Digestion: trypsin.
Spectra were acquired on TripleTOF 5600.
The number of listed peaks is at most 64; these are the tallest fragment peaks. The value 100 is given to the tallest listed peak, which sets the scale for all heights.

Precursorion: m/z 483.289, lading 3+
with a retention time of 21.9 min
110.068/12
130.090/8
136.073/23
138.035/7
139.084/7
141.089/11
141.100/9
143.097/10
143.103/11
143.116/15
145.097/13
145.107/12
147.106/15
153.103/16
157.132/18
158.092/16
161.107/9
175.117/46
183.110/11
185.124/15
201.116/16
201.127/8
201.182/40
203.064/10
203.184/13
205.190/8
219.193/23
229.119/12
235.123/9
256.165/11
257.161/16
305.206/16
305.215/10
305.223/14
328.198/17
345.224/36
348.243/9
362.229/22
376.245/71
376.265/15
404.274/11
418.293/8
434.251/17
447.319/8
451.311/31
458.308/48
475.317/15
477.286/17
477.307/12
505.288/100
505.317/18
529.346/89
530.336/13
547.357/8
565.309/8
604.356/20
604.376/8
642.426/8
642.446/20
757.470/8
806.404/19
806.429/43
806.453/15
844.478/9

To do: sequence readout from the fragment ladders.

The precursor's neutral mass is 1446.845 Da, given m/z 483.289 and charge 3+.

For the y series, read from the C-terminus and start from water plus a proton (19.018):
y1 175.117: +156.099 = R
y3 345.224: +170.107 = maybe A + V, or G + L/I; order not shown
y4 458.308: +113.084 = L/I
y5 529.346: +71.038 = A
y6 642.426: +113.080 = L/I
y7 757.470: +115.044 = D
MH+ minus the last y ion: 690.38 = a gap that this step does not resolve

b series, read from the N-terminus, beginning at a proton (1.007):
b1 376.245: +375.238 = A with the terminal +304.21
b2 505.288: +129.043 = E
b3 604.356: +99.068 = V
b5 806.429: +202.073 = maybe A + M, or D + S; order not shown

The complement of y 757.470 lies 87.03 from b 604.356: S

Putting the steps together: [+304.2054]-AEVSDLAL<gap 170.107>R. This is not a full sequence. Any L could be I.

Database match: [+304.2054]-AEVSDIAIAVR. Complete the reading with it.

AV accounts for the 170.107 gap (calc. 170.106).
The peptide's calculated mass is 1446.835 Da.

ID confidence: 0.99
Assignments:
y1: 175.117
y3: 345.224
y4: 458.308
y5: 529.346
y6: 642.426
y7: 757.470
y8: 844.478
b1: 376.245
b2: 505.288
b3: 604.356
b5: 806.429
y1-NH3: 158.092
y2-NH3: 257.161
y3-NH3: 328.198
parent-H2O+++: 477.286
internal SD: 203.064
internal EV: 229.119
internal AIA: 256.165